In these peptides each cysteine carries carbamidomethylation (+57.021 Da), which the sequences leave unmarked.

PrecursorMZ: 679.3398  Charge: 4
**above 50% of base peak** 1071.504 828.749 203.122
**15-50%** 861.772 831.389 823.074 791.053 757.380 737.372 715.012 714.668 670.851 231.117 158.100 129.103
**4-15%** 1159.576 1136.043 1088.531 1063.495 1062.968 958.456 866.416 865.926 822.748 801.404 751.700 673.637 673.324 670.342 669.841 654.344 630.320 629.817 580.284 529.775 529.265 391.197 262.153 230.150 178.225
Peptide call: MVITKPEGQEQSQVAEKPVEDESR
Conf.: very high
Modified residues: none; Formula: C113H188N32O43S; Calculated mass: 2713.3229 Da; Intensity explained: 72%; Bonds covered: 15 of 23; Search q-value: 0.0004; Peptide ends: one end was not made by the enzyme
Peak assignments: 262.153 -> y2 +SR, 391.197 -> y3 +E, 831.389 -> y7, 1088.531 -> y9 +EK, 1159.576 -> y10 +A, 580.284 -> y10++, 629.817 -> y11++ +V, 737.372 -> y13++ +SQ, 801.404 -> y14++ +Q, 865.926 -> y15++ +E, 958.456 -> y17++ +GQ, 1071.504 -> y19++ +PE, 714.668 -> y19+++, 757.380 -> y20+++ +K, 791.053 -> y21+++ +T, 828.749 -> y22+++ +I, 861.772 -> y23+++ +V, 231.117 -> b2 +MV, 203.122 -> a2, 230.150 -> internal TK, 630.320 -> y11++ iso1

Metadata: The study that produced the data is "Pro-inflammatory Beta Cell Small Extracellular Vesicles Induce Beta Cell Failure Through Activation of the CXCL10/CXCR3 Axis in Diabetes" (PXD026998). Derived from Mus musculus. Protease: trypsin. Note that the data were acquired on Orbitrap Fusion Lumos with HCD fragmentation.